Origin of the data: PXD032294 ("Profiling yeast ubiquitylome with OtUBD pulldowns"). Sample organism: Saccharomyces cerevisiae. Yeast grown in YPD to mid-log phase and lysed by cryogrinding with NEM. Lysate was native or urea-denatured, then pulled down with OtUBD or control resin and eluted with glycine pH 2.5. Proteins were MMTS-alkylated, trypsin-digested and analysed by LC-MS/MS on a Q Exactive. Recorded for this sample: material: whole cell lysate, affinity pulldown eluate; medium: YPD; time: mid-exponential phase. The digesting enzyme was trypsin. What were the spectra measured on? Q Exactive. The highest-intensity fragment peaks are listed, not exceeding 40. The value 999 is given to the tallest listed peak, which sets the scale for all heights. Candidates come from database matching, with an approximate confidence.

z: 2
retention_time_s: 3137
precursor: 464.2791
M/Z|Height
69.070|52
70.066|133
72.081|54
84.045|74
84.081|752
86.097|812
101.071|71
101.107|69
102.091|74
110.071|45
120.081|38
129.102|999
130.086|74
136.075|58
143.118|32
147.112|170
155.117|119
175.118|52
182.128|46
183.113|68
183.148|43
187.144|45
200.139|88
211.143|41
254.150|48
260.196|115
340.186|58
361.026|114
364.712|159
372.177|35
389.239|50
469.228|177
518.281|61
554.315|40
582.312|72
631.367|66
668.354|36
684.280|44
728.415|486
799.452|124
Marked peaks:
147.112,y1
260.196,y2
389.239,y3
518.281,y4
631.367,y5
728.415,y6
364.712,y6++
799.452,y7
200.139,b2
668.354,b6
129.102,y1-H2O
130.086,y1-NH3
182.128,b2-H2O
183.113,b2-NH3
101.107,a1
183.148,internal PL-CO
211.143,internal PL
340.186,internal PLE
372.177,internal LEE
469.228,internal PLEE
582.312,internal PLEEL
70.066,imm. P
84.045,imm. E-H2O
84.081,imm. K-NH3
86.097,imm. L/I
Rank 1: KAPLEELK, probability 0.99
Formula: C42H74N10O13 | Calculated monoisotopic mass: 926.5437 Da | Bond coverage: 7 of 7 | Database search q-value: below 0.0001 | From protein: ER-derived vesicles protein ERV41 (ERV41, Q04651) | Observed mass: 926.544 Da